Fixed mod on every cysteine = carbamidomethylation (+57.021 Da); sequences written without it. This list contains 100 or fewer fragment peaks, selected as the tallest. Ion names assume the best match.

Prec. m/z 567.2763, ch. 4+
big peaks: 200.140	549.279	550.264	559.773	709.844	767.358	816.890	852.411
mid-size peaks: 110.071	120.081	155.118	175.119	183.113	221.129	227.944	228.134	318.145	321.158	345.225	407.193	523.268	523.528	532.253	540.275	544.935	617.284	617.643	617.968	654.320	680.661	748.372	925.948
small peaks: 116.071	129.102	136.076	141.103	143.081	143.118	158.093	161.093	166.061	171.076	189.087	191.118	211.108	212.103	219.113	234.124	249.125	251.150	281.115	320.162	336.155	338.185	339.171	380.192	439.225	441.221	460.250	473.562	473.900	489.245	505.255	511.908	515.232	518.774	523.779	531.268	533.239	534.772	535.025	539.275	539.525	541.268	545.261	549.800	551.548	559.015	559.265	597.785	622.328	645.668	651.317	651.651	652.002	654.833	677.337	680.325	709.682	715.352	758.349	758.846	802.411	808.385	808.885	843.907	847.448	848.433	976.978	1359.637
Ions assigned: 175.119 is y1, 345.225 is y3, 460.250 is y4, 802.411 is y7, 559.773 is y9^2, 617.284 is y10^2, 709.844 is y12^2, 473.562 is y12^3, 767.358 is y13^2, 511.908 is y13^3, 816.890 is y14^2, 544.935 is y14^3, 852.411 is y15^2, 925.948 is y16^2, 651.317 is y17^3, 680.325 is y18^3, 228.134 is b2, 158.093 is y1-NH3, 758.349 is y13-H2O^2, 758.846 is y13-NH3^2, 808.385 is y14-NH3^2, 843.907 is y15-NH3^2, 211.108 is b2-NH3, 200.140 is a2, 161.093 is int(ST-CO), 171.076 is int(ST-H2O), 189.087 is int(ST), 191.118 is int(FA-CO), 219.113 is int(FA), 221.129 is int(TF-CO), 249.125 is int(TF), 318.145 is int(STF-H2O), 320.162 is int(TFA), 336.155 is int(STF), 407.193 is int(STFA), 120.081 is immonium F, 473.900 is y12^3 M+1, 651.651 is y17^3 M+1, 680.661 is y18^3 M+1, 808.885 is y14-NH3^2 M+1
Ranking:
1. NLSTFAVDGKDCRVNEDVAR | 99%
Mods: only the fixed ones; Calculated monoisotopic mass: 2265.0808 Da; Precursor mass error: -2.1 ppm; Neutral mass: 2265.076 Da; Residues the ladder does not order: N1-L2, G9-K10, C12-R13, V14-E16, V18-A19

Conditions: Species in the dataset: Mus musculus and Heterocephalus glaber. Recorded for this sample: extract: in-gel tryptic digest. Digestion of the proteins employed trypsin. Acquisition: HCD on Orbitrap Exploris 480.